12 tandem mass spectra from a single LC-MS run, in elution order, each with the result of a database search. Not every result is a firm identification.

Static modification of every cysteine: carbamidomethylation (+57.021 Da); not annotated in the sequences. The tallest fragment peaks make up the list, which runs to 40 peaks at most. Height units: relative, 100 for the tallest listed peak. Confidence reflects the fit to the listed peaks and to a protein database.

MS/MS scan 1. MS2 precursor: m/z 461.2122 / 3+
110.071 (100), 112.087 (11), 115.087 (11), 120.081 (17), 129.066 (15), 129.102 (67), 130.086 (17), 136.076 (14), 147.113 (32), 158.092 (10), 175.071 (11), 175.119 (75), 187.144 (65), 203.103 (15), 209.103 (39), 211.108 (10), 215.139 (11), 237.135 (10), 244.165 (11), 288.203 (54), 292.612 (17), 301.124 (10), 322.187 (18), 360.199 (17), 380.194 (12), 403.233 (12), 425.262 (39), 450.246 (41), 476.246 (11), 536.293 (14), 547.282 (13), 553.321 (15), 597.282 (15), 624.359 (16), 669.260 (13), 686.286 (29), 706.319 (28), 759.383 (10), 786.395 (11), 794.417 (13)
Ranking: {"AHIQM[+15.9949]VNDN[-17.0265]GQR": "unlikely", "AHIQM[+15.9949]VN[-17.0265]DNGQR": "unlikely"}
Peak annotations (first sequence):
- 110.071: immonium H
- 175.119: y1
- 450.246: b4
- 209.103: b2
- 686.286: y6
- 322.187: b3
- 360.199: y3
- 597.282: b5
- 669.260: y6-NH3
- 112.087: immonium R-NH3
- 158.092: y1-NH3

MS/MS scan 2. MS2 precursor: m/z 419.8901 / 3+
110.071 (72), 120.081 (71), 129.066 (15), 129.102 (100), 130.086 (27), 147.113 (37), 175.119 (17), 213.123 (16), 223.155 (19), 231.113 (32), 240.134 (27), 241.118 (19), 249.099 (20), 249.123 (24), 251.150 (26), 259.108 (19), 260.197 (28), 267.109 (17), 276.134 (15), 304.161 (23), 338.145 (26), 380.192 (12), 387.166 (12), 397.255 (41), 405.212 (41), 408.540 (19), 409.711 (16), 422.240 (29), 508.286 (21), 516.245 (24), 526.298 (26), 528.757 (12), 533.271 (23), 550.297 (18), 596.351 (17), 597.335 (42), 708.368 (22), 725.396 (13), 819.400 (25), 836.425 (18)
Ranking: {"KEFQQAQ[+0.9840]HLK": "confident"}
Peak annotations:
- 129.102: y1-H2O
- 110.071: immonium H
- 120.081: immonium F
- 597.335: y5
- 405.212: b3
- 397.255: y3
- 147.113: y1
- 260.197: y2
- 130.086: y1-NH3
- 240.134: b2-H2O
- 251.150: internal HL
- 526.298: y4
- 338.145: internal AQ[+0.9840]H
- 516.245: b4-NH3
- 533.271: b4
- 708.368: y6-NH3
- 508.286: y4-H2O
- 241.118: b2-NH3
- 223.155: internal HL-CO
- 836.425: y7-NH3
- 267.109: internal Q[+0.9840]H
- 276.134: internal FQ
- 725.396: y6
- 380.192: internal Q[+0.9840]HL

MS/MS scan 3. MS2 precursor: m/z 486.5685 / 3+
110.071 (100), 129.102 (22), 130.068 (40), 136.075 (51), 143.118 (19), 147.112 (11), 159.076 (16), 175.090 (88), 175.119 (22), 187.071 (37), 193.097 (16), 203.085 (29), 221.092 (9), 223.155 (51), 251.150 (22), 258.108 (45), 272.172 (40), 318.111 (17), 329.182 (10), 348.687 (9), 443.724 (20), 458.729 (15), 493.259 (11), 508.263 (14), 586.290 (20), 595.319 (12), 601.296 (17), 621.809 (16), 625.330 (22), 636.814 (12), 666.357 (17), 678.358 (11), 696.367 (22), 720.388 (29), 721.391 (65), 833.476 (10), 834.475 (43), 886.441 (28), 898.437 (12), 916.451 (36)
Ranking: no reliable match

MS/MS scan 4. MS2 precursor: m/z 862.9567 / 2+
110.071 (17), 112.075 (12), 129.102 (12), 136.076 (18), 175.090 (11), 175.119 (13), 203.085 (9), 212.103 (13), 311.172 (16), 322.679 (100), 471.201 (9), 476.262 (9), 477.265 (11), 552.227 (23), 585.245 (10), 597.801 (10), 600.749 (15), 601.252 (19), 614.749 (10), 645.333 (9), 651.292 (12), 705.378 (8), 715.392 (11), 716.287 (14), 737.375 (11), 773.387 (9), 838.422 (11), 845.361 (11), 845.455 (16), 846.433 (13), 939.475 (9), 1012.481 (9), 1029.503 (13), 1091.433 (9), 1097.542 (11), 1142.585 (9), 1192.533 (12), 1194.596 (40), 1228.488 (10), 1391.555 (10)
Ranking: {"AVK[+27.9949]QQIQQQGQQQGK": "possible"}
Peak annotations:
- 1029.503: y9
- 129.102: y1-H2O
- 1012.481: y9-NH3
- 773.387: y7
- 645.333: y6
- 1142.585: y10

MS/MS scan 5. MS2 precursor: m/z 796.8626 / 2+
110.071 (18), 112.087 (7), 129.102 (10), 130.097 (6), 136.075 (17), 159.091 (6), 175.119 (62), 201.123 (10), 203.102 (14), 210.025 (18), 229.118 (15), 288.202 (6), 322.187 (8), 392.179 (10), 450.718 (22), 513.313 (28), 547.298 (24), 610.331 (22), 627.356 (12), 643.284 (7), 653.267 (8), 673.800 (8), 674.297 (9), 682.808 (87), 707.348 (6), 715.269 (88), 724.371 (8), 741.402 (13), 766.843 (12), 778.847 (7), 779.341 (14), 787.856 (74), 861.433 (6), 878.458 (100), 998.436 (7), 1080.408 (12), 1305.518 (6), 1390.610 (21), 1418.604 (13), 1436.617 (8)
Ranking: {"VEYWDHNNPQIR + a sodium ion in place of a proton (+21.982 Da) (site open)": "probable"}
Peak annotations:
- 878.458: y7
- 715.269: b5
- 682.808: y10++
- 787.856: parent-H2O++
- 175.119: y1
- 513.313: y4
- 610.331: y5-NH3
- 1390.610: a11
- 110.071: immonium H
- 136.075: immonium Y
- 229.118: b2
- 1418.604: b11
- 741.402: y6
- 1080.408: b8
- 627.356: y5
- 392.179: b3
- 201.123: a2
- 674.297: y10-NH3++
- 673.800: y10-H2O++
- 653.267: b10++
- 724.371: y6-NH3
- 998.436: y8-NH3
- 112.087: immonium R-NH3
- 288.202: y2
- 861.433: y7-NH3
- 1305.518: b10
- 159.091: immonium W

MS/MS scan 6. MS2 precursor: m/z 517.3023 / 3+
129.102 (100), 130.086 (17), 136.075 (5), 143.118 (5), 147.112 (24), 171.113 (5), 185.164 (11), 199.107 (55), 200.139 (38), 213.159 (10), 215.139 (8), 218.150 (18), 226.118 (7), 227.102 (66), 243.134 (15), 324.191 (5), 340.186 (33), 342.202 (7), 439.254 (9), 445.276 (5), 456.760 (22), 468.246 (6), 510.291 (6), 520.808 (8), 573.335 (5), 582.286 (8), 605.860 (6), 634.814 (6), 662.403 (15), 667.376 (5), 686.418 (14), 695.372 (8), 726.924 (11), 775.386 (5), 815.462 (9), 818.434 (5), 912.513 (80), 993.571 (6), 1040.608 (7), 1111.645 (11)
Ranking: {"PELVAKPELQNIAK": "confident"}
Peak annotations:
- 129.102: y1-H2O
- 912.513: y8
- 227.102: b2
- 199.107: a2
- 200.139: y2-H2O
- 340.186: b3
- 147.112: y1
- 456.760: y8++
- 218.150: y2
- 130.086: y1-NH3
- 662.403: y12++
- 243.134: internal EL
- 686.418: y6
- 1111.645: y10
- 185.164: internal LV-CO
- 726.924: y13++
- 213.159: internal LV
- 815.462: y7
- 439.254: b4
- 695.372: internal PELQNI
- 582.286: internal PELQN
- 215.139: internal EL-CO
- 520.808: y9++
- 1040.608: y9
- 342.202: internal ELV
- 510.291: b5
- 468.246: internal PELQ
- 605.860: y11++
- 143.118: internal VA-CO
- 445.276: y4
- 324.191: internal ELV-H2O
- 573.335: y5
- 171.113: internal VA

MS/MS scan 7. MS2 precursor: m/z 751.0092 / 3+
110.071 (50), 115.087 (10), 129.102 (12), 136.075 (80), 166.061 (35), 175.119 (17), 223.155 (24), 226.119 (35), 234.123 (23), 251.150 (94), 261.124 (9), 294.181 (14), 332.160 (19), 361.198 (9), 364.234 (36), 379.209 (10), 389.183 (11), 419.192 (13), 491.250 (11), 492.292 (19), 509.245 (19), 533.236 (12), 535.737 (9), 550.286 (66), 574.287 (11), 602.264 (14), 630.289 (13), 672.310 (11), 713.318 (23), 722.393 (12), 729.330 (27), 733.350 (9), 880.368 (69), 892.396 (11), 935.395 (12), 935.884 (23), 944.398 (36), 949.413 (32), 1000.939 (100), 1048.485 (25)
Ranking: {"IHLQPQYEGDVGYGYGYGGR with a sodium ion in place of a proton (+21.982 Da) (unlocalised)": "probable"}
Species: Brassica napus
Peak annotations:
- 1000.939: y18++
- 251.150: b2
- 136.075: immonium Y
- 880.368: y16++
- 110.071: immonium H
- 364.234: b3
- 944.398: y17++
- 226.119: internal QP
- 949.413: y9
- 729.330: y7
- 1048.485: y10
- 223.155: a2
- 935.884: y17-NH3++
- 713.318: y19+++
- 492.292: b4
- 509.245: y5
- 175.119: y1
- 935.395: y17-H2O++
- 389.183: internal PQY
- 672.310: y6
- 892.396: y8
- 379.209: internal HLQ

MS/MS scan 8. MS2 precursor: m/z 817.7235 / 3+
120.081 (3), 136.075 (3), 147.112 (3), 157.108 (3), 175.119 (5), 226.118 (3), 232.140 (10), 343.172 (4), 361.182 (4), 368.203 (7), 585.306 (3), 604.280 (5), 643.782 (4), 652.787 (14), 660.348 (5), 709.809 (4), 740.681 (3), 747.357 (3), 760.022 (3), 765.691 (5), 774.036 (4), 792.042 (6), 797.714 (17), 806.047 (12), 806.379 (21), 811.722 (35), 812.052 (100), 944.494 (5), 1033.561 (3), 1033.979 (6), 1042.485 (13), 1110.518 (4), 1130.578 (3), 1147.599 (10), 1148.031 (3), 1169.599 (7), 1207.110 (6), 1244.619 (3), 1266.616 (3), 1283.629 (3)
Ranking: not identified

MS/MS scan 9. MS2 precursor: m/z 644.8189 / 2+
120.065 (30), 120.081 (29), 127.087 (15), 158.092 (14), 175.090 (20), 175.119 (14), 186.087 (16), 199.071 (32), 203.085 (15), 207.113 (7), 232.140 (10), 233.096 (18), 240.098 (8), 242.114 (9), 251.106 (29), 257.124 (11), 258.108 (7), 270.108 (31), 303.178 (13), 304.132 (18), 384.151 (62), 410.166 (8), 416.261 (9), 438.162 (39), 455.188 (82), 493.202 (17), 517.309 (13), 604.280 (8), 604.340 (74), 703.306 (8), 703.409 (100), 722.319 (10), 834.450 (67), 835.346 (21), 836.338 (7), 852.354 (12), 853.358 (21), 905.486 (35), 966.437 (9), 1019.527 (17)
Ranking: {"TN[-17.0265]ANAMVSTLAGR": "likely"}
Peak annotations:
- 703.409: y7
- 455.188: b5
- 604.340: y6
- 834.450: y8
- 384.151: b4
- 438.162: b5-NH3
- 905.486: y9
- 199.071: b2
- 270.108: b3
- 175.090: internal AM-CO
- 1019.527: y10
- 186.087: internal AN
- 203.085: internal AM
- 175.119: y1
- 158.092: y1-NH3
- 517.309: y5
- 303.178: y3
- 257.124: internal ANA
- 232.140: y2
- 242.114: a3
- 416.261: y4

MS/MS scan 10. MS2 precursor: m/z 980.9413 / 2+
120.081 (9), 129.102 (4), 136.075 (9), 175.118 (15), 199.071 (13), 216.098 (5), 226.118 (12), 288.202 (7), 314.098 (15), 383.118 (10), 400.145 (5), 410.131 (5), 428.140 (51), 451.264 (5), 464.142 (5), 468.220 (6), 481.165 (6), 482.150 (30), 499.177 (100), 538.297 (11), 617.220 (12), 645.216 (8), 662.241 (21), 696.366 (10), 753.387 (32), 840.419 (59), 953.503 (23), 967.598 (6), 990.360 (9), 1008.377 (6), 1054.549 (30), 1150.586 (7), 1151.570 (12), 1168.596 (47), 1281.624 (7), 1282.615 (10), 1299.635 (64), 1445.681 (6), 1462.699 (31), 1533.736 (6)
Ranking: {"TN[-17.0265]DNAYMNTLSGGTSYLR": "possible", "TNDN[-17.0265]AYMNTLSGGTSYLR": "unlikely"}
Peak annotations (first sequence):
- 499.177: b5
- 1299.635: y12
- 840.419: y8
- 428.140: b4
- 1168.596: y11
- 753.387: y7
- 1462.699: y13
- 1054.549: y10
- 482.150: b5-NH3
- 953.503: y9
- 662.241: b6
- 175.118: y1
- 314.098: b3
- 199.071: b2
- 1151.570: y11-NH3
- 538.297: y4
- 1282.615: y12-NH3
- 696.366: y6
- 990.360: b9-H2O
- 136.075: immonium Y
- 645.216: b6-NH3
- 1281.624: y12-H2O
- 1150.586: y11-H2O
- 288.202: y2
- 1008.377: b9
- 1445.681: y13-NH3
- 481.165: b5-H2O
- 1533.736: y14
- 400.145: a4
- 451.264: y3
- 216.098: internal NT
- 410.131: b4-H2O

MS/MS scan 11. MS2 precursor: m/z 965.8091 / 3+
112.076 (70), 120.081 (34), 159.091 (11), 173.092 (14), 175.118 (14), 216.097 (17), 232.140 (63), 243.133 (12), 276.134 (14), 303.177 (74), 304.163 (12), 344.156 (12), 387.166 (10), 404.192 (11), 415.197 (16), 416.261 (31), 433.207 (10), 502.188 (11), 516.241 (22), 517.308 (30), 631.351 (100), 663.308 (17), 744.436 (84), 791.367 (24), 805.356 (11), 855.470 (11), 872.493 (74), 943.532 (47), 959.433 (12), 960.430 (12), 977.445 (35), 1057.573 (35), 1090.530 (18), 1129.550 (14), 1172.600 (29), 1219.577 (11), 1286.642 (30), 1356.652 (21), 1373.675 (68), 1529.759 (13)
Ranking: {"ATSQQFQWIEFK[+27.9949]SNDNAQINTLAGR": "probable"}
Peak annotations:
- 631.351: y6
- 744.436: y7
- 303.177: y3
- 872.493: y8
- 1373.675: y13
- 232.140: y2
- 943.532: y9
- 977.445: b8
- 1057.573: y10
- 120.081: immonium F
- 416.261: y4
- 517.308: y5
- 1286.642: y12
- 1172.600: y11
- 791.367: b7
- 516.241: b5
- 1356.652: y13-NH3
- 1090.530: b9
- 663.308: b6
- 216.097: internal SQ
- 415.197: internal EFK[+27.9949]-H2O
- 276.134: internal QF
- 173.092: b2
- 175.118: y1
- 1529.759: y14
- 304.163: internal FK[+27.9949]
- 960.430: b8-H2O isotope
- 243.133: internal IE
- 344.156: internal SQQ
- 959.433: b8-H2O
- 1219.577: b10
- 159.091: immonium W
- 404.192: internal QQF
- 855.470: y8-NH3
- 433.207: internal EFK[+27.9949]

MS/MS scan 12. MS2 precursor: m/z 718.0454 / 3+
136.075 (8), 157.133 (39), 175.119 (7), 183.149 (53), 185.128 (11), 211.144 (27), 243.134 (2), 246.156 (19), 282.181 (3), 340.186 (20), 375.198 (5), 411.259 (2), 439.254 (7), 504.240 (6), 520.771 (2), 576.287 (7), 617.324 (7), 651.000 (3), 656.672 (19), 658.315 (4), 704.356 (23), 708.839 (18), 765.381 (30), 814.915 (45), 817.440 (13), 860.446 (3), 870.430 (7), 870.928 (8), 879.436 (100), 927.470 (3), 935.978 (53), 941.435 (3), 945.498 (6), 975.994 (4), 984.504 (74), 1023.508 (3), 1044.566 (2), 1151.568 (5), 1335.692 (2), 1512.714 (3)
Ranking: unknown

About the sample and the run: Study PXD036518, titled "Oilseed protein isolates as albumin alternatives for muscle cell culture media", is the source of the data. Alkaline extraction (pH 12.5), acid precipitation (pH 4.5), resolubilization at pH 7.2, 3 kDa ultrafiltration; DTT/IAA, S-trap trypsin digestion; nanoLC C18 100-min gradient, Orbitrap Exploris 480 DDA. Sample conditions: organism: Brassica napus; material: rapeseed protein isolate; extract: alkaline extraction, acid precipitation, soluble at pH 7.2, ultrafiltration 3 kDa. Enzymatic digestion was performed using trypsin. The spectra come from Orbitrap Exploris 480, and fragmentation was by HCD.